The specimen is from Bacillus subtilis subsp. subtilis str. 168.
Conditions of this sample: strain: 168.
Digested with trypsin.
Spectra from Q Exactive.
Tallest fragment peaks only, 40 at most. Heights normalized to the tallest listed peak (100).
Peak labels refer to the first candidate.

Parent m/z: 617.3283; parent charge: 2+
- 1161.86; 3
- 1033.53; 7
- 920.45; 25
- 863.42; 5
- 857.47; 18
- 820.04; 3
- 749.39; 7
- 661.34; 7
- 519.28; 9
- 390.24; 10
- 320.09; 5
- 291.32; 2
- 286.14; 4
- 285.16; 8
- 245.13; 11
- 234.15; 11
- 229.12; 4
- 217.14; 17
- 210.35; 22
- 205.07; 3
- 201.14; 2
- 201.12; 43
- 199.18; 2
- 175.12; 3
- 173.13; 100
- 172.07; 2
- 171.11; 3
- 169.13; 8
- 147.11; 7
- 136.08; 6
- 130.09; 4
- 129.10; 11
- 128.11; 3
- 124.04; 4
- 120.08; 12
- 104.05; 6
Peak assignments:
173.13,a2
201.12,b2
920.45,y9
129.10,y1-H2O
234.15,y2
390.24,y4
519.28,y5
285.16,int. LGN
147.11,y1
749.39,y7
1033.53,y10
104.05,immonium M
863.42,y8
286.14,int. VEG
130.09,y1-NH3
229.12,int. VE
171.11,int. LG
172.07,int. GN
Matches:
1) SLLGNMVEGVSK (high, 99%)
Modifications: none; Chemical formula: C52H92N14O18S; Matched intensity: 67%; Protein: Large ribosomal subunit protein uL6 (rplF, P46898); Protein positions: 71-82; Taxon: Bacillus subtilis; Precursor neutral mass: 1232.642 Da; Residues the ladder does not order: S1-L2, M6-V7, G9-V10